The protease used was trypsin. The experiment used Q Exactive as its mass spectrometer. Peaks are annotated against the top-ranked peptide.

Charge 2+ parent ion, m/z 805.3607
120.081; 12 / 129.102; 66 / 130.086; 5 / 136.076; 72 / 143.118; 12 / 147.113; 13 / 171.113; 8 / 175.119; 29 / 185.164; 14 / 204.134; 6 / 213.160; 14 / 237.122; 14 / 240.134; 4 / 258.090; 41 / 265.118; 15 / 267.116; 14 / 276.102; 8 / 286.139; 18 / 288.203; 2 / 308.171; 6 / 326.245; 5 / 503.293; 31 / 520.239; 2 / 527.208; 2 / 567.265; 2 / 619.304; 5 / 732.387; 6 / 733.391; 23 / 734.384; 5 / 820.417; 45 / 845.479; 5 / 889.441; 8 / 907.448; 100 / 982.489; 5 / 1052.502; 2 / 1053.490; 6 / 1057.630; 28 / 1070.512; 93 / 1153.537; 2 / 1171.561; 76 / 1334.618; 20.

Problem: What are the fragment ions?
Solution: 175.119: y1; 288.203: y2; 503.293: y4; 733.391: y6; 820.417: y7; 907.448: y8; 1070.512: y9; 1171.561: y10; 1334.618: y11; 276.102: b3; 889.441: y8-H2O; 1052.502: y9-H2O; 1053.490: y9-NH3; 258.090: b3-H2O; 237.122: YT-CO internal; 265.118: YT internal; 136.076: Y immonium

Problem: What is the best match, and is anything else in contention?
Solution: GSMYTYSSTESQIR (confident)

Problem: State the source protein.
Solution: Tetratricopeptide repeat (TPR)-like superfamily protein (TRAPPC8, F4KCR0), residues 323 to 336 (not unique: other genes encoding it, 3).

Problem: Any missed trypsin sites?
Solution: Missed sites: 0.

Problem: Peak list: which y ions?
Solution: y1, y2, y4, y6, y7, y8, y9, y10 and y11.

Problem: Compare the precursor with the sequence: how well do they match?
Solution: m/z (calc) = 805.3618; error = -1.3 ppm.